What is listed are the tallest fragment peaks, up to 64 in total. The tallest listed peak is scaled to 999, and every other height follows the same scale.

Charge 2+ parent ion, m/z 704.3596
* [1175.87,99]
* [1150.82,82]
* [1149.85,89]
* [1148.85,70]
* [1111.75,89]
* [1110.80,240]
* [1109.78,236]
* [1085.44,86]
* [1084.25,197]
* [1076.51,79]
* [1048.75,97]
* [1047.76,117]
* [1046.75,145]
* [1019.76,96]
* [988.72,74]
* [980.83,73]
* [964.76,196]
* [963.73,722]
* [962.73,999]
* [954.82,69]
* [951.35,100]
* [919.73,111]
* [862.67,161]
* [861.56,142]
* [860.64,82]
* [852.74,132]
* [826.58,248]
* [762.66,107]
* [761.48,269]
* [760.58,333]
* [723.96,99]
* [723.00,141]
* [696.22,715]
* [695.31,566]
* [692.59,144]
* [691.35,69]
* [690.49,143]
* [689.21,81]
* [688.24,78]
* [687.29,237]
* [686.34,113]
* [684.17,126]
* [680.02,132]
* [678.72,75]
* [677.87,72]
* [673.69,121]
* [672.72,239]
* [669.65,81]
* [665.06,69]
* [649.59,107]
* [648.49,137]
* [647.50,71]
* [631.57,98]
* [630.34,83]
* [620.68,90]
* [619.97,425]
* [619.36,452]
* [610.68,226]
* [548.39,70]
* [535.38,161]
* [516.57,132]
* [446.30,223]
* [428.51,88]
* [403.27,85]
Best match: AVQM(+15.99)PGLFWGASK (0.99)
Modifications: oxidation on M4
Molecular formula: C65H98N16O17S
Precursor error: +2.1 ppm
Intensity explained: 32%
Backbone bonds with an ion: 5 of 12
Species: Selaginella moellendorffii
Measured neutral mass: 1406.705 Da
Order not shown by the fragments: A1-V2, P5-F8, G10-K13
Assigned peaks: 962.73 = y9, 963.73 = y9 isotope, 695.31 = p-H2O 2+, 619.36 = y11 2+, 1109.78 = y10, 446.30 = b4, 1046.75 = b9, 1047.76 = b9 isotope, 860.64 = b8, 548.39 = y5

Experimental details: The biological source of the sample is Selaginella moellendorffii. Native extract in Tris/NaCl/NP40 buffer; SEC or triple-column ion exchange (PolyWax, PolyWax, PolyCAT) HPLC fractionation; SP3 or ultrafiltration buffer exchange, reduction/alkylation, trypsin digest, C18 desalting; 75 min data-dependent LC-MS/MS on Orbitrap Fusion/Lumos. Proteins were digested with trypsin. Spectra from Orbitrap Fusion Lumos. MS2 resolution: low (0.5 m/z tolerance).